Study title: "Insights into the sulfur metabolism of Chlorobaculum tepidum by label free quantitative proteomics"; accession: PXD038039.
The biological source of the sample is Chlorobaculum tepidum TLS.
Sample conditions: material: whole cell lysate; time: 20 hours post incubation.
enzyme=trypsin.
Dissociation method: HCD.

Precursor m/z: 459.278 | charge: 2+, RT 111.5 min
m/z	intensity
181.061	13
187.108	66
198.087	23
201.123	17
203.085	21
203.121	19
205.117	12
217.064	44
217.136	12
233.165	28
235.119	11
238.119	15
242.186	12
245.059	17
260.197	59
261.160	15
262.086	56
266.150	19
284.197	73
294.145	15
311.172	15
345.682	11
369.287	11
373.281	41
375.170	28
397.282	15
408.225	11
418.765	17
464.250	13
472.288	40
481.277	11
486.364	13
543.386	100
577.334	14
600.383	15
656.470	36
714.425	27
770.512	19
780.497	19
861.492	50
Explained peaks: 260.197 [y2]; 373.281 [y3]; 486.364 [y4]; 543.386 [y5]; 656.470 [y6]; 770.512 [y7]; 262.086 [b2]; 375.170 [b3]; 242.186 [y2-H2O]; 198.087 [b2-CH4SO]; 245.059 [b2-NH3]; 311.172 [b3-CH4SO]; 481.277 [b5-CH4SO]; 284.197 [int. IGI]; 397.282 [int. IGIL]
Plausible peptides:
#1 M[+15.9949]NIGILLK: 99%
Modifications: oxidation on M1 | Share of listed intensity explained: 49% | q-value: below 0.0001 | Taxon: Chlorobaculum tepidum | Residues the ladder does not order: L7-K8
Another precursor seems to contribute: TVAMIFNKPSLR [z=3] - 201.123 [b2]; 472.288 [y4]; 600.383 [y5]; 714.425 [y6]; 861.492 [y7]